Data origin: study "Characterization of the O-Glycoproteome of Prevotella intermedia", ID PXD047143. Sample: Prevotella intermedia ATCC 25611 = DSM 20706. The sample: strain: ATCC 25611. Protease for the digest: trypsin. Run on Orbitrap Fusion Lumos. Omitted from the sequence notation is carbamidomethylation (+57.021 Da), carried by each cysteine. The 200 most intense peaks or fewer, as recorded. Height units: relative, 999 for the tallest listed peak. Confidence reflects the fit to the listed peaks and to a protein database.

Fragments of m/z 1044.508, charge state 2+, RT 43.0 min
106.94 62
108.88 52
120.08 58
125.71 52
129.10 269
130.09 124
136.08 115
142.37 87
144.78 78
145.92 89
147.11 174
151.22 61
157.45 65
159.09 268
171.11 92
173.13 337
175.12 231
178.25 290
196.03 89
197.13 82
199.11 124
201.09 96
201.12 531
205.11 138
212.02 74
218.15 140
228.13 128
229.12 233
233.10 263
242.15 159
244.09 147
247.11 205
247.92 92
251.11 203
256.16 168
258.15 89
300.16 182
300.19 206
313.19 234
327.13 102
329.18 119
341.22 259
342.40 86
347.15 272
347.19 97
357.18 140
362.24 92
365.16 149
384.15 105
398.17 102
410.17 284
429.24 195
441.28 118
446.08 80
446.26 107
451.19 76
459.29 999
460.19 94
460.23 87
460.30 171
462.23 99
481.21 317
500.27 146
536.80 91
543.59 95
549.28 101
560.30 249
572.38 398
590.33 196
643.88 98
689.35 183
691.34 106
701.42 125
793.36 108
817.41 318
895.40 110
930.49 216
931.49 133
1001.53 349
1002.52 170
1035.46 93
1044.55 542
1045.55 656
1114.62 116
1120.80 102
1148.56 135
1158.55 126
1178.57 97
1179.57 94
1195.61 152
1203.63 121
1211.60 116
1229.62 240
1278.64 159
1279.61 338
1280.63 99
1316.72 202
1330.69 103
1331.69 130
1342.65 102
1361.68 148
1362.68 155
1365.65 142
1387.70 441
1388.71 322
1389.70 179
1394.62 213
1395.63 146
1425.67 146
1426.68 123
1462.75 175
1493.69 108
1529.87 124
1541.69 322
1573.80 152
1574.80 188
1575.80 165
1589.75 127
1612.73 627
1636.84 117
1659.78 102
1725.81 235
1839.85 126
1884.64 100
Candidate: SIVEAVM[Oxidation]M[Oxidation]DTMFELPSKK, favoured or SIVEAVM[Oxidation]MDTM[Oxidation]FELPSKK, outside chance
Localization is not certain.
Protein match: ATP-dependent Clp protease ATP-binding subunit ClpX (clpX, A0A0H5B2X5); Residues: 367-384; Organism: Prevotella intermedia
Ions assigned (first sequence):
m/z 459.29: y(4)
m/z 201.12: b(2)
m/z 572.38: y(5)
m/z 173.13: a(2)
m/z 129.10: y(1)-H2O
m/z 313.19: internal PSK
m/z 300.19: b(3)
m/z 429.24: b(4)
m/z 300.16: internal VEA
m/z 147.11: y(1)
m/z 460.30: y(4) isotope
m/z 1278.64: y(11)-CH4SO
m/z 1195.61: y(10)
m/z 500.27: b(5)
m/z 701.42: y(6)
m/z 130.09: y(1)-NH3
m/z 441.28: y(4)-H2O
m/z 1342.65: y(11)
m/z 1659.78: y(14)
m/z 1178.57: y(10)-NH3
m/z 1179.57: y(10)-NH3 isotope
m/z 362.24: y(3)
m/z 120.08: immonium F